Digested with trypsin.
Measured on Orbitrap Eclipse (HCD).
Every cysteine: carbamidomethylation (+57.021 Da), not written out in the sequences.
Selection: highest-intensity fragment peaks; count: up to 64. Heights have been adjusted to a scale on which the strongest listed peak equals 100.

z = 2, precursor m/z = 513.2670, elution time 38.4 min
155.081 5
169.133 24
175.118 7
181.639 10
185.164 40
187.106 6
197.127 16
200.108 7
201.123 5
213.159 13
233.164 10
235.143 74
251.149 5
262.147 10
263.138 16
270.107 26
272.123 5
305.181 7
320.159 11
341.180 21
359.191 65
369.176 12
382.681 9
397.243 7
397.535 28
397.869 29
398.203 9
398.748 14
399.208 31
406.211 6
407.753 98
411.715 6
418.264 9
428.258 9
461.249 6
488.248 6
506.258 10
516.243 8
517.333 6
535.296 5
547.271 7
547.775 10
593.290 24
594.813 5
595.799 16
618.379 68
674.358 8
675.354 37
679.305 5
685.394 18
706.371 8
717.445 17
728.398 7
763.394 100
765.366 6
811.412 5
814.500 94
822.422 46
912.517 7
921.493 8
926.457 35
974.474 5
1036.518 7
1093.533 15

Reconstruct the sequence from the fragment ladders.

The precursor at m/z 513.2670 with charge 2+ has a neutral mass of 1024.519 Da.

y ladder from the C-terminus, baseline water + proton = 19.018:
y 359.191: +340.173 = a gap, not read here
y 506.258: +147.067 = F
y 593.290: +87.032 = S
y 706.371: +113.081 = L/I
y 763.394: +57.023 = G
y 926.457: +163.063 = Y
Last y ion to whole peptide (MH+): 99.07 = V

The b ladder begins at 1.007 (a proton) and is read from the N-terminus:
b2 263.138: +262.131 = a gap (could be V + Y, in either order)
b3 320.159: +57.021 = G

Putting the steps together: VYGLSF[340.173 Da]. This is not a full sequence. L is written for L/I.

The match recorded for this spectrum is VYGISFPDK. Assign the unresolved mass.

PDK accounts for the 340.173 gap (calc. 340.175).
The peptide's calculated mass is 1024.523 Da.

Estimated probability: 99%
Interpreted peaks: y3+ = 359.191, y4+ = 506.258, y5+ = 593.290, y6+ = 706.371, y7+ = 763.394, y8+ = 926.457, b2+ = 263.138, b3+ = 320.159, y3-H2O+ = 341.180, y4-H2O+ = 488.248, a2+ = 235.143
Looks chimeric with: VIPVTVLTGK (2+), giving b2+ = 213.159, y3+ = 305.181, y4+ = 418.264, y5+ = 517.333, y6+ = 618.379, y7+ = 717.445, y8+ = 814.500